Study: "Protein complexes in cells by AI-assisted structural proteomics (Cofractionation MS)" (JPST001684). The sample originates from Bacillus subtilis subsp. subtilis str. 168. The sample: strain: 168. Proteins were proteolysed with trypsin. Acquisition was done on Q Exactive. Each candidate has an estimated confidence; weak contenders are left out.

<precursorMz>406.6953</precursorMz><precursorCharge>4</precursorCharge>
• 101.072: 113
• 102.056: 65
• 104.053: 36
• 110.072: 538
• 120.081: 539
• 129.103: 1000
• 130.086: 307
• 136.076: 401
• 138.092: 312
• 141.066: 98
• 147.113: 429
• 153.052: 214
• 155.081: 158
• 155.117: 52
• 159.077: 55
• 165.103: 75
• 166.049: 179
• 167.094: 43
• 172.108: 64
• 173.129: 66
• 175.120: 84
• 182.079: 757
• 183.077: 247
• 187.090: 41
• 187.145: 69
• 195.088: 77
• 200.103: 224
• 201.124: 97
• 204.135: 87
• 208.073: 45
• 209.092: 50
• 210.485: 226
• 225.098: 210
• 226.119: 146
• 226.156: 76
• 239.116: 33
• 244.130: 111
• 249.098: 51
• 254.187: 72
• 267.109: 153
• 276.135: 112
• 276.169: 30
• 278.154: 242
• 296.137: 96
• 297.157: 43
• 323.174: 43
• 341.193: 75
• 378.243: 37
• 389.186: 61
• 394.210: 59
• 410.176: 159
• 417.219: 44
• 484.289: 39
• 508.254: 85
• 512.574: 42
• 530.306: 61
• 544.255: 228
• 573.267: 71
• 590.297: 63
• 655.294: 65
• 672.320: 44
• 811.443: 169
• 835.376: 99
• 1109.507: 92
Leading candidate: AQADKFQYQHEMK (0.99)
Mods: none | Molecular formula: C71H106N20O22S | Monoisotopic mass: 1622.7511 Da | Error: +0.6 ppm | Cleavages seen: 6 of 12 | Protein: tRNA uridine 5-carboxymethylaminomethyl modification enzyme MnmG (mnmG, P25812) | Position in protein: 98-110 | Measured neutral mass: 1622.752 Da
Annotated peaks:
129.103,y1-H2O
120.081,imm. F
110.072,imm. H
147.113,y1
136.076,imm. Y
130.086,y1-NH3
183.077,b2-NH3
278.154,y2
544.255,y4
200.103,b2
101.072,imm. Q
835.376,y6
655.294,y5-NH3
102.056,imm. E
172.108,a2
389.186,y3-H2O
672.320,y5
104.053,imm. M